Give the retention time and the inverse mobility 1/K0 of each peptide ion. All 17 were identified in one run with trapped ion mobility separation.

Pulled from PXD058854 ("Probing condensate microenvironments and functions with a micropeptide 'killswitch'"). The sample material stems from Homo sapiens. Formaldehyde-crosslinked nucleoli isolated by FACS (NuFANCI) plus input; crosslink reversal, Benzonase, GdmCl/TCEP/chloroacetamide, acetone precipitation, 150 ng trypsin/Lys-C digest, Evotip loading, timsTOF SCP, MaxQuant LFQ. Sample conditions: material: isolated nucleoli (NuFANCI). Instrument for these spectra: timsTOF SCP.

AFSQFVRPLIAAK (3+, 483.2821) RT 40.1 min; 1/K0 = 0.830
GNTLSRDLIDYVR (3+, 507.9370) RT 37.8 min; 1/K0 = 0.814
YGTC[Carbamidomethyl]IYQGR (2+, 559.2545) RT 18.4 min; 1/K0 = 0.837
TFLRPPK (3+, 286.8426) RT 18.6 min; 1/K0 = 0.661
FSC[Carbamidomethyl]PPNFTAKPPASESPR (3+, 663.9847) RT 27.3 min; 1/K0 = 0.865
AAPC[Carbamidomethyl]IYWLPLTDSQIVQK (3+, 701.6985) RT 54.7 min; 1/K0 = 0.952
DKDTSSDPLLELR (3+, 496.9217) RT 35.5 min; 1/K0 = 0.767
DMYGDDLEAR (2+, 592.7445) RT 23.4 min; 1/K0 = 0.887
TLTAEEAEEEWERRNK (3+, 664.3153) RT 27.4 min; 1/K0 = 0.889
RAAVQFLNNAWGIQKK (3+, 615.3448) RT 35.0 min; 1/K0 = 0.860
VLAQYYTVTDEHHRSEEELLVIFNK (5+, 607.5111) RT 44.0 min; 1/K0 = 0.821
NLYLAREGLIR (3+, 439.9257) RT 33.2 min; 1/K0 = 0.722
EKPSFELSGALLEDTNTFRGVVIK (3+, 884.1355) RT 50.3 min; 1/K0 = 1.152
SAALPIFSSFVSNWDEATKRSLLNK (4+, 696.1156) RT 60.5 min; 1/K0 = 0.943
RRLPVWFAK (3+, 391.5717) RT 29.7 min; 1/K0 = 0.735
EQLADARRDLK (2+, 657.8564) RT 14.7 min; 1/K0 = 0.972
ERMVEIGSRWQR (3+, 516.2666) RT 22.7 min; 1/K0 = 0.808